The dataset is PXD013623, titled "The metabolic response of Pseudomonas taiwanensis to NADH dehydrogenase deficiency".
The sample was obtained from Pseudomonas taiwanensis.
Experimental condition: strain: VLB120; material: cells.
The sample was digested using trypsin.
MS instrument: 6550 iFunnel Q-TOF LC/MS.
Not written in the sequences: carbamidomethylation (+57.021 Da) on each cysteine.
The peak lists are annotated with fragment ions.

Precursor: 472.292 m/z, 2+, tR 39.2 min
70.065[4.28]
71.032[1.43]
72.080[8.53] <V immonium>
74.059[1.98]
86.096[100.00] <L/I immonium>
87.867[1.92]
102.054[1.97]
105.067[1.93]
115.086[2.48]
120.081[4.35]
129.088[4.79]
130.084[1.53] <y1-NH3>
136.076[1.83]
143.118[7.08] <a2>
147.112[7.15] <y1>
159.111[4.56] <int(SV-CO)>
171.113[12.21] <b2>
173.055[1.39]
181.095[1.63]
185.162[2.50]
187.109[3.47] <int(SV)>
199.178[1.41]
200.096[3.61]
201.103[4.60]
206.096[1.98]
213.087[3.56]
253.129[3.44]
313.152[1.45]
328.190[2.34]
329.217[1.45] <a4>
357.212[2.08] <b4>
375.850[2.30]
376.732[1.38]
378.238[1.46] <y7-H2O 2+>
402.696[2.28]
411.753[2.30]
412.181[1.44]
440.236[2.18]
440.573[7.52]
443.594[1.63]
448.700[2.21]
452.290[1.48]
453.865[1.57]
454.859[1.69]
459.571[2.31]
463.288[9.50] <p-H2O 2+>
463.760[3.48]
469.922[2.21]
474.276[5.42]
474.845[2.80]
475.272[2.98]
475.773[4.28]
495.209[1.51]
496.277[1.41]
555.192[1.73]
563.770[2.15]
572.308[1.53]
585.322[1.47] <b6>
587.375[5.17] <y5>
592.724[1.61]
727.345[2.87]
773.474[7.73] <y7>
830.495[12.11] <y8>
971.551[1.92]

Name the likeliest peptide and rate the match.
IGSVLDVIK [confident]

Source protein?
Methyl-accepting chemotaxis protein (HU747_03490, A0ABR6V2C5), residues 468 to 476 (shared; other genes: 1).

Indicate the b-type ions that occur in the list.
b2, b4 and b6.